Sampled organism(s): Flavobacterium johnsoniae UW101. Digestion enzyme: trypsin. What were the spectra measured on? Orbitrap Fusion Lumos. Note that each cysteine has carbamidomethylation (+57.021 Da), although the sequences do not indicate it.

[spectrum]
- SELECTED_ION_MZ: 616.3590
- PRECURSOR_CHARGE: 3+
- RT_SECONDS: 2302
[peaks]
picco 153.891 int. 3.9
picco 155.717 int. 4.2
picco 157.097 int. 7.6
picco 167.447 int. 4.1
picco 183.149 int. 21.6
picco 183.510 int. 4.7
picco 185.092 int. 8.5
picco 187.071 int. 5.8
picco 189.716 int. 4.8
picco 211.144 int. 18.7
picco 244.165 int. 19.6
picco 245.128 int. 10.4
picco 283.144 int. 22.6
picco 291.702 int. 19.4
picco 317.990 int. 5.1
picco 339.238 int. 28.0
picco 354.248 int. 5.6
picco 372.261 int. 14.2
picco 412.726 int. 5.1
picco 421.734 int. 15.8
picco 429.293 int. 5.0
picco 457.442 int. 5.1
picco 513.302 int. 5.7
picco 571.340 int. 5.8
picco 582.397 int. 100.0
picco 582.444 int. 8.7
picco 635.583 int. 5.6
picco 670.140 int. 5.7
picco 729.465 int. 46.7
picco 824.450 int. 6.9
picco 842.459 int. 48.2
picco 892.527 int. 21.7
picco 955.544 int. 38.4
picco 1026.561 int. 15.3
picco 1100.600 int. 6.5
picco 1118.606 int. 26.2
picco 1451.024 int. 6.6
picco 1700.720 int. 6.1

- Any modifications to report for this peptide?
  No, none to report.

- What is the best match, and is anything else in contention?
  SPSKLITDIYFPIKPK 0.99

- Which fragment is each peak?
  157.10 a2, 183.15 PI-CO internal, 185.09 b2, 211.14 PI internal, 244.17 y2, 245.13 FP internal, 291.70 y5++, 339.24 PIK internal, 354.25 y3-H2O, 372.26 y3, 412.73 b8-H2O++, 421.73 b8++, 513.30 b5, 582.40 y5, 729.47 y6, 824.45 b8-H2O, 842.46 b8, 892.53 y7, 955.54 b9, 1100.60 b10-H2O, 1118.61 b10

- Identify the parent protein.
  Uncharacterized protein (Fjoh_4774, A5FAJ4), residues 325 to 340.

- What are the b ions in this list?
  b2, b5, b8, b9 and b10.

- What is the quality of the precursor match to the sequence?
  Calculated m/z 616.3608 implies an error of -2.8 ppm.